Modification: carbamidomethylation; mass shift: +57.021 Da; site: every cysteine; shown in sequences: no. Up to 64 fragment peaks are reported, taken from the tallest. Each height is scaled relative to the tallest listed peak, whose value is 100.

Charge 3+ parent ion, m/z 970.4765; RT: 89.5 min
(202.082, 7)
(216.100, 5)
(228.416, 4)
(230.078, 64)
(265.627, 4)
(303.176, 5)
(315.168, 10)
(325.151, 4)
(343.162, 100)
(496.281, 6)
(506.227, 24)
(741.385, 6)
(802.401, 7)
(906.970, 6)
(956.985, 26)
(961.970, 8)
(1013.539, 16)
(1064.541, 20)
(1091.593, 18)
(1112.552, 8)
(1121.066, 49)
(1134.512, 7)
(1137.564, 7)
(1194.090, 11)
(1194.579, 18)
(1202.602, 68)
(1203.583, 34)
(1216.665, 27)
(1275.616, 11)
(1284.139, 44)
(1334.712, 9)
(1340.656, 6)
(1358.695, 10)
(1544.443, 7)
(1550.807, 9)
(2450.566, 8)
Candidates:
- NDLYYNTITNFSEKDRPENVHGGIL (high, 90%)
PTMs: none | Elemental formula: C128H193N35O43 | Theoretical neutral mass: 2908.3992 Da | Precursor mass error: +2.9 ppm | Explained intensity: 74% | Bond coverage: 10 of 24 | From protein: Helicase-like transcription factor (HLTF, Q14527) | Precursor neutral mass: 2908.408 Da
Fragment matches:
(202.082, 7) = a2
(216.100, 5) = int NT
(228.416, 4) = ?
(230.078, 64) = b2
(265.627, 4) = ?
(303.176, 5) = ?
(315.168, 10) = a3
(325.151, 4) = b3-H2O
(343.162, 100) = b3
(496.281, 6) = y5
(506.227, 24) = b4
(741.385, 6) = ?
(802.401, 7) = ?
(906.970, 6) = ?
(956.985, 26) = y17++
(961.970, 8) = ?
(1013.539, 16) = y18++
(1064.541, 20) = ?
(1091.593, 18) = y10
(1112.552, 8) = y20-NH3++
(1121.066, 49) = y20++
(1134.512, 7) = ?
(1137.564, 7) = ?
(1194.090, 11) = y21-NH3++
(1194.579, 18) = ?
(1202.602, 68) = y21++
(1203.583, 34) = ?
(1216.665, 27) = ?
(1275.616, 11) = y22-NH3++
(1284.139, 44) = y22++
(1334.712, 9) = y12
(1340.656, 6) = y23++
(1358.695, 10) = ?
(1544.443, 7) = ?
(1550.807, 9) = y14
(2450.566, 8) = ?

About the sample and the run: The sample was prepared from Homo sapiens. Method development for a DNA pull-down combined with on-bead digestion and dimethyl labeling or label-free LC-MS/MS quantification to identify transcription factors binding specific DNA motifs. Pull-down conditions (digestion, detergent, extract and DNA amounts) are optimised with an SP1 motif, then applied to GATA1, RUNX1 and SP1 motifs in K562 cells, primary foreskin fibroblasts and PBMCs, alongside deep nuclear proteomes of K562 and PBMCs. The peptide ions were fragmented by HCD.